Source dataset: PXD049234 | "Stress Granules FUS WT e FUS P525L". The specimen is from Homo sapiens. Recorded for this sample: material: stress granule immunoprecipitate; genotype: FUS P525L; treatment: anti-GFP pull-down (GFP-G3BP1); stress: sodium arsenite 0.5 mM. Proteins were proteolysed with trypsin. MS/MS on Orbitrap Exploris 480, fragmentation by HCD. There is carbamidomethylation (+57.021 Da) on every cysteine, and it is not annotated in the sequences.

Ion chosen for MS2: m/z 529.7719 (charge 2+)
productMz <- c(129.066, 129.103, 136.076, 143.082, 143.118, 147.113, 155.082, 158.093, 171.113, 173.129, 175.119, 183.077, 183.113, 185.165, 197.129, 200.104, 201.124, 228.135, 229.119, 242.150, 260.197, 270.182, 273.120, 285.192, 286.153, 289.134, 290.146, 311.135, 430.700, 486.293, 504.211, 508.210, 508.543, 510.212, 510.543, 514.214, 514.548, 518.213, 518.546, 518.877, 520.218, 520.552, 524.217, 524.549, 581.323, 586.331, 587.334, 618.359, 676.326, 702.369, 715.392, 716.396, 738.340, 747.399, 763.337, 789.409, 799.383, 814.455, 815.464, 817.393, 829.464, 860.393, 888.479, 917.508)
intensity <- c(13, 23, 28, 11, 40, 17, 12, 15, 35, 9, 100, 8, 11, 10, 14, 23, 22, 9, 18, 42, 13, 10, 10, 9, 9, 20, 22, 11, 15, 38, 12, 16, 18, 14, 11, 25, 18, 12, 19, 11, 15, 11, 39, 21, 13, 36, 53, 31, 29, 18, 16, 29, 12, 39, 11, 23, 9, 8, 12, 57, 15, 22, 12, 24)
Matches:
* AGIDTDPELK	very strong
Mods: none
Backbone bonds with an ion: 6 of 9
Residues the ladder does not order: A1-G2, T5-D6, P7-E8
Fragment annotation: 817.393: y7, 242.150: b3, 486.293: y4, 129.103: y1-H2O, 702.369: y6, 147.113: y1, 260.197: y2, 129.066: b2, 799.383: y7-H2O